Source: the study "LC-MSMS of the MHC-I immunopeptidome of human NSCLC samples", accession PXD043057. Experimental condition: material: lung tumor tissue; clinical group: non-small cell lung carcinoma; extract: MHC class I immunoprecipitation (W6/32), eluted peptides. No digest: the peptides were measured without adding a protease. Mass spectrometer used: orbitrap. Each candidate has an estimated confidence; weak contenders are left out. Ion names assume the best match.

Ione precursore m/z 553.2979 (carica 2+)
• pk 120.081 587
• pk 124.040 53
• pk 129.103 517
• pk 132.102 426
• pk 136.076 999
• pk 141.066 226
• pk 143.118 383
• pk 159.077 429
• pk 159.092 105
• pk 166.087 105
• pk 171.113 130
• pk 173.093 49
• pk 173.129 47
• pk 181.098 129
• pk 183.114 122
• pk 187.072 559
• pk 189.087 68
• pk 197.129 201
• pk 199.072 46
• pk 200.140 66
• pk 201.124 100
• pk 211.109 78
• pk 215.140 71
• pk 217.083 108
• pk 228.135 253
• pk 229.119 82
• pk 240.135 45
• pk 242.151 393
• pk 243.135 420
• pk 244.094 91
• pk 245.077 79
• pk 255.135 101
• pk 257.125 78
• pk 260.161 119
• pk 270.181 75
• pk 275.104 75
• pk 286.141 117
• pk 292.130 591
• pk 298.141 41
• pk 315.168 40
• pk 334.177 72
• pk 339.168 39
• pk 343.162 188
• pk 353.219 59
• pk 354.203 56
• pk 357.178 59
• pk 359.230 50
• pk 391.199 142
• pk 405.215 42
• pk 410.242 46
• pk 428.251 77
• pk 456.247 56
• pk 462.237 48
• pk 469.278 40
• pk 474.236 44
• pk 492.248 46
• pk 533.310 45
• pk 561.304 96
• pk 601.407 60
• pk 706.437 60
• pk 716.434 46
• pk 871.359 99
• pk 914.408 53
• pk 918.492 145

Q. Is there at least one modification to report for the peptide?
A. Nope.

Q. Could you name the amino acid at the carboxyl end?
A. L/I, that is, leucine or isoleucine.

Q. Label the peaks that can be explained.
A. [(132.102, "y1"), (260.161, "y2"), (359.230, "y3"), (187.072, "b2"), (286.141, "b3"), (343.162, "b4"), (456.247, "b5"), (242.151, "y2-H2O"), (243.135, "y2-NH3"), (469.278, "y4-H2O"), (159.077, "a2"), (315.168, "a4"), (428.251, "a5"), (270.181, "VGI internal"), (334.177, "GIY internal"), (391.199, "YQV internal"), (405.215, "IYQ internal"), (462.237, "GIYQ internal"), (136.076, "Imm-Y")]

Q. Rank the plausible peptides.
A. GEVGIYQVQL
Chance of being right: 0.99

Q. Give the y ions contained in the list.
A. y1, y2 and y3.

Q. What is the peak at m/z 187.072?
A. The peak at m/z 187.072 is b2: the first 2 residues (GE), charge 1+.